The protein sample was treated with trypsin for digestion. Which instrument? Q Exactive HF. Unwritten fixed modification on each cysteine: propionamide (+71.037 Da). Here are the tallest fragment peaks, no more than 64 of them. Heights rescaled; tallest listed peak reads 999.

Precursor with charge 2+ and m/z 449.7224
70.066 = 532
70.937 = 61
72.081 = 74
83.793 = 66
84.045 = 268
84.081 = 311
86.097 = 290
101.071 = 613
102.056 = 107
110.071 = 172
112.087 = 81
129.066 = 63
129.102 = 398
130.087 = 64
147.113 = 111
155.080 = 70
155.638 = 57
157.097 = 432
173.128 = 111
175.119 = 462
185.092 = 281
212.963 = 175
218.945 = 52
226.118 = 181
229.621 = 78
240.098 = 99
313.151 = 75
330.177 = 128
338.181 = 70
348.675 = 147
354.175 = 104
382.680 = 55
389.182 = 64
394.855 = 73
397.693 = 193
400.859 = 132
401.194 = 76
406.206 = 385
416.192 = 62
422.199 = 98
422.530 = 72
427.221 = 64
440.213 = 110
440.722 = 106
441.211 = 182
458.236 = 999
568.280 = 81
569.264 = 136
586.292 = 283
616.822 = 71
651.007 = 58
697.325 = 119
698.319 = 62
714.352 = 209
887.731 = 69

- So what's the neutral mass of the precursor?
  897.430 Da, found by subtracting 1.00728 from the m/z and multiplying the difference by 2.

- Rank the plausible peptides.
  SPQQPGER (prob. 99%)

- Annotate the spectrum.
  458.236 y4 | 101.071 imm Q | 70.066 imm P | 175.119 y1 | 157.097 a2 | 406.206 y7^2 | 586.292 y5 | 185.092 b2 | 84.045 imm E-H2O | 714.352 y6 | 397.693 y7-NH3^2 | 441.211 b4 | 226.118 int(PQ) | 348.675 y6-H2O^2 | 569.264 y5-NH3 | 697.325 y6-NH3 | 102.056 imm E | 354.175 int(PQQ) | 568.280 y5-H2O | 112.087 imm R-NH3 | 229.621 y4^2 | 313.151 b3 | 155.080 int(PG)